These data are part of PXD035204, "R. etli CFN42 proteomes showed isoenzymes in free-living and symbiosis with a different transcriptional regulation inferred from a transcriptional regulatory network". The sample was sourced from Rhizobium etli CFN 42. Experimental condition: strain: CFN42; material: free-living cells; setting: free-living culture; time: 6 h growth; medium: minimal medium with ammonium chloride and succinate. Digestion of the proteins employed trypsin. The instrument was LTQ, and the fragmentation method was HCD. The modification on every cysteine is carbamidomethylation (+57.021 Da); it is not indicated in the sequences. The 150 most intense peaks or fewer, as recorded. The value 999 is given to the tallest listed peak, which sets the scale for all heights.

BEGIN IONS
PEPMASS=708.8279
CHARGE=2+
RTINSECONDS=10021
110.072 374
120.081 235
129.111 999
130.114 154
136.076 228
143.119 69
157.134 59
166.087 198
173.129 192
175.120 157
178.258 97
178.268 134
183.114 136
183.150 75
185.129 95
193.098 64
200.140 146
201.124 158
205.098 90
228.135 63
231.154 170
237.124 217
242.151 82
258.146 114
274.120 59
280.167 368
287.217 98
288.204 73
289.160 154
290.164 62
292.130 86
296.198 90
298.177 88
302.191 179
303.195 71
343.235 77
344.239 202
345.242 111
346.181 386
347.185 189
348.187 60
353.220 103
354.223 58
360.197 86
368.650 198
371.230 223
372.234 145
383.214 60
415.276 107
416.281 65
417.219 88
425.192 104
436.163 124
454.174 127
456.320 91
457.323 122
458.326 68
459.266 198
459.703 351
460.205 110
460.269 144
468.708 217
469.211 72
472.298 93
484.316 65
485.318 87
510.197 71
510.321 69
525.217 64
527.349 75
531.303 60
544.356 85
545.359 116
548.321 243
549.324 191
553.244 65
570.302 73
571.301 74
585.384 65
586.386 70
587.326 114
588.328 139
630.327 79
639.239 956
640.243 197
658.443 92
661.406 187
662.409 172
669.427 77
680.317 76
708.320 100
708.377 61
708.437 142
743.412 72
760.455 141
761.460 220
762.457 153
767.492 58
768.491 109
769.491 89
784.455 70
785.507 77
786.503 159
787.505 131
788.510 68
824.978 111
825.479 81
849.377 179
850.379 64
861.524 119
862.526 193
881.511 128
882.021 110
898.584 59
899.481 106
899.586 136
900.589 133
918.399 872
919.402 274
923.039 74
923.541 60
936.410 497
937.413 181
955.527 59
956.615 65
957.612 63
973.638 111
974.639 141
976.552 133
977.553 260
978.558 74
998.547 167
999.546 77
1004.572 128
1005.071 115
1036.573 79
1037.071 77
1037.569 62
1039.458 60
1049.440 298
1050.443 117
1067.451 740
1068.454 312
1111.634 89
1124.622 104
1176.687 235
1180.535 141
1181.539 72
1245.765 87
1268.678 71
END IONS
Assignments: immonium H at 110.072, immonium F at 120.081, y1 at 166.087, y2 at 237.124, int PLS-H2O at 280.167, int PLS at 298.177, b7++ at 368.650, b8++ at 425.192, b9-H2O++ at 459.703, b9-H2O++ isotope at 460.205, b9++ at 468.708, b9++ isotope at 469.211, b5 at 510.197, b6 at 639.239, b6 isotope at 640.243, b8 at 849.377, b8 isotope at 850.379, b9-H2O at 918.399, b9-H2O isotope at 919.402, b9 at 936.410, b9 isotope at 937.413, a10 at 1039.458, b10-H2O at 1049.440, b10-H2O isotope at 1050.443, b10 at 1067.451, b10 isotope at 1068.454, b11 at 1180.535, b11 isotope at 1181.539
Peptide matches:
1) HADDAEPLSMLAF 0.99
PTMs: none
Chemical formula: C62H93N15O21S
Calculated monoisotopic mass: 1415.6391 Da
Precursor error: +1.5 ppm
Explained intensity: 34%
Backbone bonds with an ion: 8 of 12
Source protein: Elongation factor G (fusA, Q2K9L9)
Taxon: Rhizobium etli
Residues whose order the peaks leave open: H1-A5